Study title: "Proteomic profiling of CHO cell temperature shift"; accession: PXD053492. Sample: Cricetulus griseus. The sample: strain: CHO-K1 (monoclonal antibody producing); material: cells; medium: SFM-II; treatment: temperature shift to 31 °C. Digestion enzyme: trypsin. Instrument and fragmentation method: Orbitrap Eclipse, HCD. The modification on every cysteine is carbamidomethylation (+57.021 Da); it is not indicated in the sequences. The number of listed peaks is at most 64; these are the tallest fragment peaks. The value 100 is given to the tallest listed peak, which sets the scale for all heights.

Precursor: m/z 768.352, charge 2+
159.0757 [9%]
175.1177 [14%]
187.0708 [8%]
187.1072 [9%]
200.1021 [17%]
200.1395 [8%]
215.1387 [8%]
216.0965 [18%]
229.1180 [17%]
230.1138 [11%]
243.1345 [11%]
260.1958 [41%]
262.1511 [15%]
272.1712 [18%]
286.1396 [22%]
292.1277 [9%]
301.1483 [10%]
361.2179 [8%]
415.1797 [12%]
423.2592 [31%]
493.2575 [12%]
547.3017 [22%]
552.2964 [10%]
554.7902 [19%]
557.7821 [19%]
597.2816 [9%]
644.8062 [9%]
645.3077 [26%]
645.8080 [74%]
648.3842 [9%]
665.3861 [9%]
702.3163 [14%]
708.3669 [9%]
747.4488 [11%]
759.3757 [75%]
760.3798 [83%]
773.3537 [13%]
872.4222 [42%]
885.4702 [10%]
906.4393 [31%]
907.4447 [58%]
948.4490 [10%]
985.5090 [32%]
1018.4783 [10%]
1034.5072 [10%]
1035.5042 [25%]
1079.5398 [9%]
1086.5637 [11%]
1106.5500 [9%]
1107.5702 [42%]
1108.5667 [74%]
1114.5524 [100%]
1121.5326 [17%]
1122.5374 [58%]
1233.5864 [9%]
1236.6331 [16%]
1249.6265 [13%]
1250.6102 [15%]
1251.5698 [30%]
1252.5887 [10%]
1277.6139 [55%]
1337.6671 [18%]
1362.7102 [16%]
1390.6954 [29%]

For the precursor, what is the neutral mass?
Neutral mass = 2 × (m/z − 1.00728) = 1534.689 Da.

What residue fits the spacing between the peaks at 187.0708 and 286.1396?
Peak-to-peak difference 99.0688; matches valine (V), residue mass 99.0684.

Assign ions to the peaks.
  175.12 y1
  262.15 y2
  361.22 y3
  547.30 y4
  759.38 y6
  906.44 y7
  1034.51 y8
  1121.53 y9
  187.07 b2
  286.14 b3
  415.18 b4
  645.31 y5-NH3
  159.08 a2

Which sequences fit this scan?
1. ADVESQFPDWVSR (0.90)

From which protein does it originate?
Protein unc-84-like B (Sun2, G3I2J5), residues 464 to 476.

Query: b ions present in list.
b2, b3 and b4.

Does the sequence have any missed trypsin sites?
It has none.

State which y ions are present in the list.
y1, y2, y3, y4, y6, y7, y8 and y9.